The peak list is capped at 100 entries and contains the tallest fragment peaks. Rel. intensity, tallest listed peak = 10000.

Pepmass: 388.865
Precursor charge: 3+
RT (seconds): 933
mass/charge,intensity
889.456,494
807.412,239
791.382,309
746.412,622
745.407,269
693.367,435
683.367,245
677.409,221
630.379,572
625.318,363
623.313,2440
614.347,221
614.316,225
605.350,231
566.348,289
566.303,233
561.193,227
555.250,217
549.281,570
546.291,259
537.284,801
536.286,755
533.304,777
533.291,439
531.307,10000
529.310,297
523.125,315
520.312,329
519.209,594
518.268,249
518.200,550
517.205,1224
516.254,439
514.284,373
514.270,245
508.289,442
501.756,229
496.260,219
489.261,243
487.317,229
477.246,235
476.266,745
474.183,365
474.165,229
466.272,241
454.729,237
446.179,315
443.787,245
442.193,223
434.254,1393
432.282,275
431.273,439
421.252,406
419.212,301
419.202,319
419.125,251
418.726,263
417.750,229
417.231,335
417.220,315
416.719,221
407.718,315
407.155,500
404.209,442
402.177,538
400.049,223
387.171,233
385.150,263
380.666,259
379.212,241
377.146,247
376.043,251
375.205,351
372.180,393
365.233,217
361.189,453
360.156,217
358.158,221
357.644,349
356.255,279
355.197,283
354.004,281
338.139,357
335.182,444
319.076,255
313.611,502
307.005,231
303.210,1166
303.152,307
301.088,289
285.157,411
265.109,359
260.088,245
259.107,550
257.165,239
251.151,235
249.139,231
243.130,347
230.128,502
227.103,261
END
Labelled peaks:
| m/z | ion |
|---|---|
| 531.307 | y4+ |
| 434.254 | y3+ |
| 517.205 | b5-H2O+ |
| 303.210 | y2+ |
| 630.379 | y5+ |
| 259.107 | b2-NH3+ |
| 402.177 | b4-H2O+ |
| 407.155 | FGSD internal |
| 889.456 | y8+ |
| 514.284 | y4-NH3+ |
| 417.231 | y3-NH3+ |
| 407.718 | y7-H2O++ |
| 745.407 | y6+ |
| 260.088 | GSD internal |
| 416.719 | y7++ |
Peptide: QFGSDVPMKR
Confidence: confident, 99%
Modifications: none; Chemical formula: C50H81N15O15S; Monoisotopic mass: 1163.5757 Da; Bonds covered: 7 of 9; Protein: NADPH-dependent aldehyde reductase 1, chloroplastic-like (LOC101506833, A0A1S2XVM2); Organism: Cicer arietinum; Order not shown by the fragments: Q1-F2, K9-R10

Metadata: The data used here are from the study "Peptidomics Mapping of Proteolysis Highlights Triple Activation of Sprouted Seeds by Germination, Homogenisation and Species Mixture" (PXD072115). Spectra were acquired on timsTOF Pro.